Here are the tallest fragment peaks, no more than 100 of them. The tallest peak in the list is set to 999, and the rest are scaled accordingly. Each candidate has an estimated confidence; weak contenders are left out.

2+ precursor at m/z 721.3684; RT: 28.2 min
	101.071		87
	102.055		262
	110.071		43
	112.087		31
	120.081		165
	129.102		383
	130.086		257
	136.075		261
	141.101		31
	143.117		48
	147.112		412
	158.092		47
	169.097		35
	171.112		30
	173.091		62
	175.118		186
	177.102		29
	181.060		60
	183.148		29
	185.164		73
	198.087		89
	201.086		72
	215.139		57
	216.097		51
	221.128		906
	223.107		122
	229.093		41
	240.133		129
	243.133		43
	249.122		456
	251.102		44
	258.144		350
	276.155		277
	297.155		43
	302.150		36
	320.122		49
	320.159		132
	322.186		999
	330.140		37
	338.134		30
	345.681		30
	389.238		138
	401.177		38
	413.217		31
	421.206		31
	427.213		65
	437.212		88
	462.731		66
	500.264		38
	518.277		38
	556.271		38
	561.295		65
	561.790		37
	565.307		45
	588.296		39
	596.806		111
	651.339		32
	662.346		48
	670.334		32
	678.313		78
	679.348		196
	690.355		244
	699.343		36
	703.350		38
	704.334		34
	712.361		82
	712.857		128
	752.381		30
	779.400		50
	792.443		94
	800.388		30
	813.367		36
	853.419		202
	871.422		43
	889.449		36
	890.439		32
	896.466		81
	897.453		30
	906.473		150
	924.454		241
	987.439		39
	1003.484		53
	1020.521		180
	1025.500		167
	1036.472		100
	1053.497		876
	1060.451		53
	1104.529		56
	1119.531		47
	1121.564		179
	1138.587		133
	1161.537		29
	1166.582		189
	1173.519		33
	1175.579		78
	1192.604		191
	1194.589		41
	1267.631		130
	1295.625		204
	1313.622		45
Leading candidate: RLYQEYAEIEK (high, 90%)
Formula: C65H100N16O21
Calculated mass: 1440.7249 Da
Source protein: Uncharacterized protein (PTTT1_LOCUS2329, A0A8J9SDG2)
Location: 137-147
Measured neutral mass: 1440.722 Da
Residues whose order the peaks leave open: R1-E5
Fragment matches:
147.112 → y1+
276.155 → y2+
389.238 → y3+
518.277 → y4+
752.381 → y6+
690.355 → b5+
345.681 → b5++
853.419 → b6+
427.213 → b6++
924.454 → b7+
462.731 → b7++
1053.497 → b8+
1166.582 → b9+
1295.625 → b10+
129.102 → y1-H2O+
130.086 → y1-NH3+
258.144 → y2-H2O+
1036.472 → b8-NH3+
896.466 → a7+
1025.500 → a8+
1138.587 → a9+
1267.631 → a10+
712.361 → precursor-H2O++
712.857 → precursor-NH3++
101.071 → Imm-Q
102.055 → Imm-E
112.087 → Imm-R-NH3
136.075 → Imm-Y
Apparently also in the isolation window: TFATNNINKDFR, charge 2, m/z 720.87; its peaks: y1+ 175.118, b2+ 249.122, b3+ 320.159, y2+ 322.186, b4+ 421.206, y3+ 437.212, y4+ 565.307, y5+ 679.348, y7+ 906.473, y8+ 1020.521, y9+ 1121.564, y10+ 1192.604

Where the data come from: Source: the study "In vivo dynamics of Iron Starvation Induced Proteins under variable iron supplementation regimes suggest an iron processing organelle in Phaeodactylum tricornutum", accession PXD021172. Sample source (organism): Phaeodactylum tricornutum. Recorded for this sample: material: cells. The enzyme used for digestion was trypsin. Mass spectrometer: Q Exactive Plus.